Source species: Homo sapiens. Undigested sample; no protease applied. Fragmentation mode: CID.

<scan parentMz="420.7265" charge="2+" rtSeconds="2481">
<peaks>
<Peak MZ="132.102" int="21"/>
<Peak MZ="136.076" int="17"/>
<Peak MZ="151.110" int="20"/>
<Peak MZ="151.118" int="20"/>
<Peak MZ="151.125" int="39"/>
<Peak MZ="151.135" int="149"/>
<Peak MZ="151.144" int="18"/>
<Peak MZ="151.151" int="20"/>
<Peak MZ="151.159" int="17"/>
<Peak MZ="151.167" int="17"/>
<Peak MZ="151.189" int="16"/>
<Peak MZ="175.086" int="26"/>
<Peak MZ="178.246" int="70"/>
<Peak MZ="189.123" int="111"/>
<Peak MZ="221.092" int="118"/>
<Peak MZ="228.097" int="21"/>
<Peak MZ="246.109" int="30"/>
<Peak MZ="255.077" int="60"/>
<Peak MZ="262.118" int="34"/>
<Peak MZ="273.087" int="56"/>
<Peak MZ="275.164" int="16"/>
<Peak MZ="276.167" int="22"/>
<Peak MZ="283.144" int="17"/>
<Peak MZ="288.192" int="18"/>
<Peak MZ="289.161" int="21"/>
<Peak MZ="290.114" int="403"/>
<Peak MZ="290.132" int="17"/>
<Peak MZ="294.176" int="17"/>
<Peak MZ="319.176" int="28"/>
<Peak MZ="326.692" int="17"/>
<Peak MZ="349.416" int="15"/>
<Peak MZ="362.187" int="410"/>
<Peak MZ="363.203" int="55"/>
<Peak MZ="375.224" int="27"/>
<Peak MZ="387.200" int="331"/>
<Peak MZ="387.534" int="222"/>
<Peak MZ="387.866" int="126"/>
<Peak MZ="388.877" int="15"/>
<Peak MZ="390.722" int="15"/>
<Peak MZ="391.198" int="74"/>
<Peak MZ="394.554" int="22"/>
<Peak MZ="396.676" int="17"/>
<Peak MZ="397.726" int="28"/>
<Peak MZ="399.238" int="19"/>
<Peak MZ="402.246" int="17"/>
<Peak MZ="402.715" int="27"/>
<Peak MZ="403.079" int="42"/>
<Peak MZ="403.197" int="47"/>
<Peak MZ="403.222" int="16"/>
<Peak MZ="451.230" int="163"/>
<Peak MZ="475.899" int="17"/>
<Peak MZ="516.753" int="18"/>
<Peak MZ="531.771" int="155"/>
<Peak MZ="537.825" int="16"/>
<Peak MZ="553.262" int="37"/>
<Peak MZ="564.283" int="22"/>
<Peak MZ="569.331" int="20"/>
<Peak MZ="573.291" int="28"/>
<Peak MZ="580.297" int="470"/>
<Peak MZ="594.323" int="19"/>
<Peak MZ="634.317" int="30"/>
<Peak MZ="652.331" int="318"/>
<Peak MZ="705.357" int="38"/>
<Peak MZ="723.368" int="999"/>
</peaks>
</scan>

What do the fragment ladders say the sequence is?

Precursor (2+) at m/z 420.7265: neutral mass 839.438 Da.

With water plus a proton (19.018) as the starting point, the y ladder from the C-terminus reads:
y2 189.123: +170.105 = possibly A + V, or G + L/I (order not shown)
y3 288.192: +99.069 = V
y4 375.224: +87.032 = S
y6 569.331: +194.107 = maybe P + P
Beyond the last y ion, up to the whole peptide (MH+): 271.11 = possibly D + R (order not shown)

b ladder from the N-terminus, baseline proton = 1.007:
b 553.262: +552.255 = a gap, left open
b 652.331: +99.069 = V
b 723.368: +71.037 = A
MH+ less water exceeds the last b ion by 99.07, corresponding to V

Putting the steps together: (271.11 Da)(194.107 Da)SVAV. This is not a full sequence.

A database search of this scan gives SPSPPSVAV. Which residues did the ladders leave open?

SPS accounts for the 271.11 gap (calc. 271.117).
PP accounts for the 194.107 gap (calc. 194.106).
Total: 839.439 Da calculated, 839.438 Da from the precursor.

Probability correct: 99%
Annotation: 189.123 y2, 288.192 y3, 375.224 y4, 553.262 b6, 569.331 y6, 634.317 b7-H2O, 652.331 b7, 705.357 b8-H2O, 723.368 b8